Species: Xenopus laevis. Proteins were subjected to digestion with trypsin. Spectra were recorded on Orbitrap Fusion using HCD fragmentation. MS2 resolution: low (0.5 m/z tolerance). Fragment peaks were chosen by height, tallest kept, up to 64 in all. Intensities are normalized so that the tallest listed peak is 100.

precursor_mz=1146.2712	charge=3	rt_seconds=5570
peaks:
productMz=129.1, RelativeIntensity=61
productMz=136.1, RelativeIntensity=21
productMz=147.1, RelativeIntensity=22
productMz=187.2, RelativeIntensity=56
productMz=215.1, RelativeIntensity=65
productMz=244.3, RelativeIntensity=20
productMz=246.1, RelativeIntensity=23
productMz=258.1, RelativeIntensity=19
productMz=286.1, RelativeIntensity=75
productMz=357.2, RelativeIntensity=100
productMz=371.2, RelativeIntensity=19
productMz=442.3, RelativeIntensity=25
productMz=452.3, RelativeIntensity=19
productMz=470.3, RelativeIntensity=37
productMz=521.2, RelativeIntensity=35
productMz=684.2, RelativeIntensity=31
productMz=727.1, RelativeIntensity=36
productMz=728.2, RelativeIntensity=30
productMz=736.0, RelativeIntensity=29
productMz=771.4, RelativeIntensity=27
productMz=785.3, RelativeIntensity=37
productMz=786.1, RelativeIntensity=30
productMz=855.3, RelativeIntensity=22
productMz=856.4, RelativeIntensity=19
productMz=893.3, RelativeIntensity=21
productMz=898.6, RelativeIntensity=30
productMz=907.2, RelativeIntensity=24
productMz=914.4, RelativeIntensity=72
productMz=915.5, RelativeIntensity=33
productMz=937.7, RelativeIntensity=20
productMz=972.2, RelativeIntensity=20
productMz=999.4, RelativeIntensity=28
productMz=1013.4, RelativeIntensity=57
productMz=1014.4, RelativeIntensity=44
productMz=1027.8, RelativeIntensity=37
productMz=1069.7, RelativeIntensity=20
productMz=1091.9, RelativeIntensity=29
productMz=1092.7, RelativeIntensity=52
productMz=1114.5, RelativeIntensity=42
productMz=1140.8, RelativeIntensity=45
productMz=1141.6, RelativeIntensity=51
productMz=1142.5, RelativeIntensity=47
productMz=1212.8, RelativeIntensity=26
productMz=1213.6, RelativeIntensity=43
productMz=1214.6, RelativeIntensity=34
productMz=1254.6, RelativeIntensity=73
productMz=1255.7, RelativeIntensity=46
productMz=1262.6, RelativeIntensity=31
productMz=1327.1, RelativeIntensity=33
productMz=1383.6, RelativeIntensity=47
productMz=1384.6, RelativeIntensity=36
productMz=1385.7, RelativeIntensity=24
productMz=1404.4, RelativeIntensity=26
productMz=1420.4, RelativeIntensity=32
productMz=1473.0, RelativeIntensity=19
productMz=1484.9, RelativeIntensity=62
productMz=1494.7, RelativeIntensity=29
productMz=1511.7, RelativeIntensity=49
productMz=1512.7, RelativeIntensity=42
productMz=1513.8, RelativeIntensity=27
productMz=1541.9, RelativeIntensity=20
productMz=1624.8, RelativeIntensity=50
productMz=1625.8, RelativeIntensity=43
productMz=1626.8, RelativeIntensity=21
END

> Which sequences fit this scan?
- TLAAIKEQSGDVKEAASILQELQVETYGSMVK	99%

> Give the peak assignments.
y(1)-H2O 129.1
immonium Y 136.1
y(1) 147.1
a(2) 187.2
b(2) 215.1
y(2) 246.1
a(3) 258.1
b(3) 286.1
b(4) 357.2
a(5) 442.3
b(5)-H2O 452.3
b(5) 470.3
y(5) 521.2
y(6) 684.2
b(14)++ 736.0
b(15)++ 771.4
y(7) 785.3
b(8) or y(24)-H2O+++ 855.3
b(18)++ 907.2
y(8) 914.4
y(8) isotope 915.5
b(10) 999.4
y(9) 1013.4
y(9) isotope 1014.4
b(20)++ or y(28)+++ 1027.8
b(11) 1114.5
y(10) 1141.6
b(23)++ 1212.8
b(12) 1213.6
b(12) isotope 1214.6
y(11) 1254.6
y(11) isotope 1255.7
b(24)++ 1262.6
b(25)++ 1327.1
y(12) 1383.6
y(12) isotope 1384.6
y(26)++ 1420.4
y(13)-NH3 1494.7
y(13) 1511.7
y(13) isotope 1512.7
b(15) 1541.9
y(14) 1624.8
y(14) isotope 1625.8

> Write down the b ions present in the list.
b2, b3, b4, b5, b10, b11, b12, b14, b15, b18, b23, b24 and b25.

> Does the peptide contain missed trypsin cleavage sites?
The enzyme failed to cut after K6 and K13, giving a count of 2.

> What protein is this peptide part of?
26S proteasome non-ATPase regulatory subunit 12 (Psmd12, Q7ZTL2), residues 160 to 191 (shared; other genes: 2).